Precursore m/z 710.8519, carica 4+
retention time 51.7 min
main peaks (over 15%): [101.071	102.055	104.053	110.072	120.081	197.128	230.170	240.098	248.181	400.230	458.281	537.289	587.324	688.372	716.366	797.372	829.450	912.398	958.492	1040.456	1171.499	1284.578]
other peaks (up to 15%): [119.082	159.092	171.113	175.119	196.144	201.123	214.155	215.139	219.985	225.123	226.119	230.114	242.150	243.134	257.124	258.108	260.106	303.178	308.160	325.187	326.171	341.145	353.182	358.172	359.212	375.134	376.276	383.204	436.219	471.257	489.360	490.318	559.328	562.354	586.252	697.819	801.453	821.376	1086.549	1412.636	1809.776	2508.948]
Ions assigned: 175.119 y1 +R, 303.178 y2 +Q, 400.230 y3 +P, 537.289 y4 +H, 797.372 y6 +ME, 912.398 y7 +D, 1040.456 y8 +Q, 1171.499 y9 +M, 586.252 y9^2, 1284.578 y10 +L, 1412.636 y11 +Q, 821.376 y13^2 +TQ, 359.212 b1 +[TMT6plex]-E, 458.281 b2 +V, 587.324 b3 +E, 716.366 b4 +E, 829.450 b5 +L, 958.492 b6 +E, 1086.549 b7 +Q, 383.204 y3-NH3, 697.819 y11-H2O^2, 559.328 a3, 688.372 a4, 801.453 a5, 197.128 internal-LT-H2O, 214.155 internal-QL-CO, 215.139 internal-LT, 225.123 internal-EL-H2O, 226.119 internal-PQ, 230.114 internal-TQ, 240.098 internal-EQ-H2O, 242.150 internal-QL, 243.134 internal-EL, 257.124 internal-QQ, 258.108 internal-EQ, 260.106 internal-MQ, 358.172 internal-TQQ, 375.134 internal-MQD, 471.257 internal-QLTQ, 101.071 immonium Q, 102.055 immonium E, 104.053 immonium M, 110.072 immonium H, 230.170 tag ion
First choice: [TMT6plex]-EVEELEQLTQQLMQDMEHPQR
Estimated confidence: confident, 99%
Calculated monoisotopic mass: 2839.3683 Da | Explained intensity: 85% | Bonds covered: 18 of 20 | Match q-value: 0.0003

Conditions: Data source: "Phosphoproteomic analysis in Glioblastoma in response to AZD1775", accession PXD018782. Sample source (organism): Homo sapiens. Digestion protease: trypsin. Precursor fragmentation: HCD.